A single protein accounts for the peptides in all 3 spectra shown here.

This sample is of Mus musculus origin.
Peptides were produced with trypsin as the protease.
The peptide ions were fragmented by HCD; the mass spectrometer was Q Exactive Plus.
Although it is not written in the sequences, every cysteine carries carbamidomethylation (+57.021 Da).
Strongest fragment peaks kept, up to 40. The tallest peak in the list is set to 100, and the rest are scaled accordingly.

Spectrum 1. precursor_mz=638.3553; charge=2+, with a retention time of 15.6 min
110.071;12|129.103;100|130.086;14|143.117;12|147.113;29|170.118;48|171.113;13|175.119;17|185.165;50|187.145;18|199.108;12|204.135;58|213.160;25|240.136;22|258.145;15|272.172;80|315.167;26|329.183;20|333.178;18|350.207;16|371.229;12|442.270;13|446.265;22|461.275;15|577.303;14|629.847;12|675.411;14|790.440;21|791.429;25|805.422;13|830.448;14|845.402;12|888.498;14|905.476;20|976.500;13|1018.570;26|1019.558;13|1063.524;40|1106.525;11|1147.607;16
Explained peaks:
m/z 147.113: y1 +K
m/z 204.135: y2 +G
m/z 333.178: y3 +E
m/z 446.265: y4 +L
m/z 577.303: y5 +M
m/z 791.429: y6 +K(hib)
m/z 905.476: y7 +N
m/z 1018.570: y8 +L
m/z 1147.607: y9 +E
m/z 258.145: b2 +KE
m/z 371.229: b3 +L
m/z 350.207: b5^2 +NK(hib)
m/z 830.448: b6 +M
m/z 129.103: y1-H2O
m/z 130.086: y1-NH3
m/z 315.167: y3-H2O
m/z 240.136: b2-H2O
m/z 629.847: p-NH3^2
m/z 442.270: internal LNK(hib)
Candidates:
- KELNK(hib)MLEGK (confidence 0.90)

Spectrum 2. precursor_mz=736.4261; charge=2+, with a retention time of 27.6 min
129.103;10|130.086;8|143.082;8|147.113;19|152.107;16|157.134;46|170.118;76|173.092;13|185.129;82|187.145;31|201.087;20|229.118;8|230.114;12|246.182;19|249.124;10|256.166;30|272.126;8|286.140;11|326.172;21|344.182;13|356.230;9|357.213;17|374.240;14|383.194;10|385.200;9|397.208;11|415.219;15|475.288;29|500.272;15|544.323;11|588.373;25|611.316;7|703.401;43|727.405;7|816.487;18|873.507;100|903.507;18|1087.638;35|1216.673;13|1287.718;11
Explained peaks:
m/z 147.113: y1 +K
m/z 246.182: y2 +V
m/z 374.240: y3 +Q
m/z 475.288: y4 +T
m/z 588.373: y5 +L
m/z 703.401: y6 +D
m/z 816.487: y7 +I
m/z 873.507: y8 +G
m/z 1087.638: y9 +K(hib)
m/z 544.323: y9^2
m/z 1216.673: y10 +E
m/z 1287.718: y11 +A
m/z 185.129: b2 +LA
m/z 256.166: b3 +A
m/z 129.103: y1-H2O
m/z 130.086: y1-NH3
m/z 356.230: y3-H2O
m/z 357.213: y3-NH3
m/z 157.134: a2
m/z 143.082: internal AA
m/z 173.092: internal AE-CO
m/z 201.087: internal AE
m/z 229.118: internal ID
m/z 230.114: internal TQ
m/z 272.126: internal AAE
m/z 286.140: internal GID
m/z 326.172: internal EK(hib)-H2O
m/z 344.182: internal EK(hib)
m/z 397.208: internal AEK(hib)-H2O
m/z 415.219: internal AEK(hib)
m/z 500.272: internal K(hib)GID
Candidates:
- LAAEK(hib)GIDLTQVK (confidence 0.90)

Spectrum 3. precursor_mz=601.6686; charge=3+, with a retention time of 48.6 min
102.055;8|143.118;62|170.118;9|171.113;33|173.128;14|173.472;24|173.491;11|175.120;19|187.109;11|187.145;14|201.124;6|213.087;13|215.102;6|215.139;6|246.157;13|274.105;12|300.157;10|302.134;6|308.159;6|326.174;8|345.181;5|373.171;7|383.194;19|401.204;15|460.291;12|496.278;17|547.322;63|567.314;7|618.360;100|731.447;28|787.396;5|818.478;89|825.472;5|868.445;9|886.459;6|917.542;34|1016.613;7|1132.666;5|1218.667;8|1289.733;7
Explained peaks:
m/z 175.120: y1 +R
m/z 246.157: y2 +A
m/z 460.291: y3 +K(hib)
m/z 547.322: y4 +S
m/z 618.360: y5 +A
m/z 731.447: y6 +L
m/z 818.478: y7 +S
m/z 917.542: y8 +V
m/z 1016.613: y9 +V
m/z 1218.667: y11 +SD
m/z 171.113: b2 +GL
m/z 300.157: b3 +E
m/z 401.204: b4 +T
m/z 787.396: b8
m/z 886.459: b9 +V
m/z 383.194: b4-H2O
m/z 496.278: b5-H2O
m/z 567.314: b6-H2O
m/z 868.445: b9-H2O
m/z 143.118: a2
m/z 173.128: internal SL-CO
m/z 187.109: internal VS
m/z 187.145: internal TI-CO
m/z 201.124: internal SL
m/z 215.102: internal DV
m/z 215.139: internal TI
m/z 274.105: internal ASD
m/z 302.134: internal SDV
m/z 373.171: internal ASDV
m/z 102.055: imm. E
Candidates:
- GLETIASDVVSLASK(hib)AR (confidence 0.90)

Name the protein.
Dihydrolipoyllysine-residue acetyltransferase component of pyruvate dehydrogenase complex, mitochondrial (Dlat, Q8BMF4).

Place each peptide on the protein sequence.
LAAEKGIDLTQVK (359-371), KELNKMLEGK (457-466), GLETIASDVVSLASKAR (528-544).

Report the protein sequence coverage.
6% of the sequence (40 out of 642 residues).